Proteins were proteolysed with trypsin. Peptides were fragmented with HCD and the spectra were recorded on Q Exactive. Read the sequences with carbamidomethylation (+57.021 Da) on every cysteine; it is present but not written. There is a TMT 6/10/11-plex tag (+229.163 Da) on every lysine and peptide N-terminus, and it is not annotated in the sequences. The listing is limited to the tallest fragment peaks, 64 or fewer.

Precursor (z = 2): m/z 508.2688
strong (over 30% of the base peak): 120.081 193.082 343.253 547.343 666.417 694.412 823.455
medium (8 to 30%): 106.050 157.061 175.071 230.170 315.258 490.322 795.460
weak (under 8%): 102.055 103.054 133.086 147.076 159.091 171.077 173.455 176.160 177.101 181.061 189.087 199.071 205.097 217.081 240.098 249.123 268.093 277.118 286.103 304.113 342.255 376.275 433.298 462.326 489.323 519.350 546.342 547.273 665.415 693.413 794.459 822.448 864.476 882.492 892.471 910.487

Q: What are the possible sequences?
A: IFGFESS
Certainty: high, 99%

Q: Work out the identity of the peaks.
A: 547.34 [b3], 694.41 [b4], 666.42 [a4], 823.46 [b5], 120.08 [Imm-F], 193.08 [y2], 343.25 [b1], 795.46 [a5], 490.32 [b2], 230.17 [whole tag], 175.07 [y2-H2O], 315.26 [a1], 106.05 [y1], 199.07 [internal ES-H2O], 102.06 [Imm-E], 519.35 [a3], 462.33 [a2], 177.10 [internal FG-CO], 910.49 [b6], 882.49 [a6], 892.47 [b6-H2O], 277.12 [internal FE], 304.11 [y3-H2O], 189.09 [internal ES-CO], 249.12 [internal FE-CO], 205.10 [internal FG], 217.08 [internal ES]